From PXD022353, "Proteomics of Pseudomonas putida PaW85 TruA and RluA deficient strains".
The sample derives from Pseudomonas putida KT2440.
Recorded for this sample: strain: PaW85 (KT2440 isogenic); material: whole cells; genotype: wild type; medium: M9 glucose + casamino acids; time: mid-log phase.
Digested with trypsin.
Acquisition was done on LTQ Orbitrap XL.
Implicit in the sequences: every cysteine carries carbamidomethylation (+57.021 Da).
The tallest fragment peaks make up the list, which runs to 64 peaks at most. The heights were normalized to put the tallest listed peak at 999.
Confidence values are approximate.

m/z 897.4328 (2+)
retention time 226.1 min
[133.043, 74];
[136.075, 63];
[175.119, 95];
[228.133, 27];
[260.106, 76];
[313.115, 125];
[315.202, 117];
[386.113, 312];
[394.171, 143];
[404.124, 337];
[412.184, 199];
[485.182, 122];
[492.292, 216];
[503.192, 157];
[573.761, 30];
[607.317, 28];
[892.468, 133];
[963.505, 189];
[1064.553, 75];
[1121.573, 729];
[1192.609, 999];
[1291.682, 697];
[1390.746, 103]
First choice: ENCVVAGTAWVDAVFR
Chance of being right: 0.99
Could also be: none in contention
Molecular formula: C79H120N22O24S | Monoisotopic mass: 1792.8567 Da | Precursor mass error: -3.1 ppm | Matched intensity: 87% | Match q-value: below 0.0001 | Species: Pseudomonas putida | Order taken from the database: E1-C3, W10-V11, A13-F15
Labelled peaks:
| m/z | ion |
|---|---|
| 1192.609 | y11 |
| 1121.573 | y10 |
| 1291.682 | y12 |
| 404.124 | b3 |
| 386.113 | b3-H2O |
| 492.292 | y4 |
| 963.505 | y8 |
| 503.192 | b4 |
| 892.468 | y7 |
| 485.182 | b4-H2O |
| 1390.746 | y13 |
| 175.119 | y1 |
| 260.106 | int. CV |
| 1064.553 | y9 |
| 133.043 | imm C(cam) |
| 607.317 | y5 |
| 228.133 | int. VAG |